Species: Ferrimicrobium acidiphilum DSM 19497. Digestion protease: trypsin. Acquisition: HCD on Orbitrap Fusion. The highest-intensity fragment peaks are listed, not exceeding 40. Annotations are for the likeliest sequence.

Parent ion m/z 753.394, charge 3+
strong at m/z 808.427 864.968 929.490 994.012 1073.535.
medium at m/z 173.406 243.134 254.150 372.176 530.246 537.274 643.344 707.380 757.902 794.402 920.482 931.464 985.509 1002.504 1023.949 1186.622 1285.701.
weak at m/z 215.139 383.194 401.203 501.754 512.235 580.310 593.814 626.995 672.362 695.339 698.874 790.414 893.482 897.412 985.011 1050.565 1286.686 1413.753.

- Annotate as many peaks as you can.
    808.427 y14^2
  929.490 y16^2
  994.012 y17^2
  864.968 y15^2
  1073.535 y9
  757.902 y13^2
  1186.622 y10
  1002.504 y8
  931.464 y7
  254.150 b3-18
  243.134 int. LE
  707.380 y12^2
  1285.701 y11
  537.274 y9^2
  920.482 y16-18^2
  372.176 int. LEE
  530.246 b5
  985.509 y17-17^2
  643.344 y11^2
  794.402 y6
  695.339 y5
  1413.753 y12
  401.203 b4
  215.139 int. IT
  512.235 b5-18
  593.814 y10^2
  985.011 y17-18^2
  1050.565 y18^2
  698.874 y12-17^2
  501.754 y8^2
  383.194 b4-18
  580.310 y4

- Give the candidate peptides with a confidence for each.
  ASLEEITTQVLAAHVDLYER - 99%

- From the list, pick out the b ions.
  b4 and b5.

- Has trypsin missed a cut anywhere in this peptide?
  There are none.

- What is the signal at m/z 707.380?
  The ion y12^2 accounts for m/z 707.380: the last 12 residues (QVLAAHVDLYER), charge 2+.